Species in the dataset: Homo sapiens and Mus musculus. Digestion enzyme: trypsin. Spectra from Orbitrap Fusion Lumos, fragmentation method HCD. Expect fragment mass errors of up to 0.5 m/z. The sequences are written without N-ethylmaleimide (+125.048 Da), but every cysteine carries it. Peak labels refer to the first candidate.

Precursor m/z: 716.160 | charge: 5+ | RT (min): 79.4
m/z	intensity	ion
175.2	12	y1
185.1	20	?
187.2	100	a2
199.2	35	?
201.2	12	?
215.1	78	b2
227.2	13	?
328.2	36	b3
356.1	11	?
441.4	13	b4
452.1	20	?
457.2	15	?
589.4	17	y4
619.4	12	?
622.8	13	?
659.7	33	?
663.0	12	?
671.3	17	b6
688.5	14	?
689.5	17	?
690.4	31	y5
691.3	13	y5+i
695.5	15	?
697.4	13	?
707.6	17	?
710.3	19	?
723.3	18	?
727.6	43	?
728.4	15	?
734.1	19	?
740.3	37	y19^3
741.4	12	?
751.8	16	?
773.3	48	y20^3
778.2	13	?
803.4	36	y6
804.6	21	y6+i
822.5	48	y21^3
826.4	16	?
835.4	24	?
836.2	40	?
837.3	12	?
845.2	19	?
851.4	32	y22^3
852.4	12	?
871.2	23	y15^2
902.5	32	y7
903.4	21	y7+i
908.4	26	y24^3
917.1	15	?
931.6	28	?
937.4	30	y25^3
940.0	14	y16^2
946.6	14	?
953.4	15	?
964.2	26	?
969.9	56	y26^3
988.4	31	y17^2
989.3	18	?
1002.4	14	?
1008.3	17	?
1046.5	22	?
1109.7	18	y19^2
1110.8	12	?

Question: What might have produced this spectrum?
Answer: TLIIDDPSGNSFVENPHAPQKDDALVITHYNR (99%)

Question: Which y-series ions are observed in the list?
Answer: y1, y4, y5, y6, y7, y15, y16, y17, y19, y20, y21, y22, y24, y25 and y26.